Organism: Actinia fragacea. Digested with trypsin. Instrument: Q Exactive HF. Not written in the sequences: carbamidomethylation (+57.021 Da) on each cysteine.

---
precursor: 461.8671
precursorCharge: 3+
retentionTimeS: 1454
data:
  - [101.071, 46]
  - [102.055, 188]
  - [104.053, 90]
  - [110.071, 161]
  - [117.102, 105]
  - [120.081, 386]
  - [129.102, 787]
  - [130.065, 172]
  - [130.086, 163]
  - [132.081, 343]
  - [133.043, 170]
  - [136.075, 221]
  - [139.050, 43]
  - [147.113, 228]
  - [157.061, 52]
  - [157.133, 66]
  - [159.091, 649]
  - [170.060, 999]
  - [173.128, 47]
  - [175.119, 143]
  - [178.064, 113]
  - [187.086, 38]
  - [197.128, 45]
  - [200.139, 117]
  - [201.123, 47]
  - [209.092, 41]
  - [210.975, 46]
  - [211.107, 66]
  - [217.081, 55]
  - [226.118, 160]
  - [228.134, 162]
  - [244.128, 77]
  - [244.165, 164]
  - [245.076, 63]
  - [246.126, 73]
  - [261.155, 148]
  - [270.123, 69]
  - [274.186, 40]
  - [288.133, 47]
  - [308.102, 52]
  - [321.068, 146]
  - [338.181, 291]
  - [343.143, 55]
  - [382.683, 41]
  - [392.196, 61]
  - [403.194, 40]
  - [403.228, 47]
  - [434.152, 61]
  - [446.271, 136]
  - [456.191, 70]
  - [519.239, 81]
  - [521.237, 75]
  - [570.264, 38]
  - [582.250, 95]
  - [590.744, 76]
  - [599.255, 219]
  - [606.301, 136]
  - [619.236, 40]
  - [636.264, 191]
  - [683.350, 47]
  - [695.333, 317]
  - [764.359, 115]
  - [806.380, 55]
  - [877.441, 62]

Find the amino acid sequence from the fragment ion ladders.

The precursor, m/z 461.8671 with charge state 3+, has neutral mass 1382.579 Da.

y ladder from the C-terminus, baseline water + proton = 19.018:
y1 147.113: +128.095 = K
y2 261.155: +114.042 = N
y3 392.196: +131.041 = M
y4 521.237: +129.041 = E
y5 636.264: +115.027 = D
y6 764.359: +128.095 = K
y7 877.441: +113.082 = L/I
Gap from the last y ion to MH+: 506.15 = residues not identified by this step

Sequence with mass gaps: <506.15>LKDEMNK. I and L are not distinguished.

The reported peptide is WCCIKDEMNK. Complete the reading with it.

506.15 Da is WC[Carbamidomethyl]C[Carbamidomethyl], whose residues add up to 506.141.
Peptide mass: 1382.578 Da (calculated).

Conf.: 0.99
Peak annotations: 129.102 is y1-H2O, 159.091 is imm W, 147.113 is y1, 599.255 is y9²⁺, 636.264 is y5, 102.055 is imm E, 133.043 is imm C(cam), 130.086 is y1-NH3, 261.155 is y2, 764.359 is y6, 104.053 is imm M, 519.239 is y8²⁺, 244.128 is y2-NH3, 590.744 is y9-NH3²⁺, 521.237 is y4, 456.191 is precursor-NH3³⁺, 877.441 is y7, 392.196 is y3, 434.152 is int CCI, 382.683 is y6²⁺, 619.236 is b9²⁺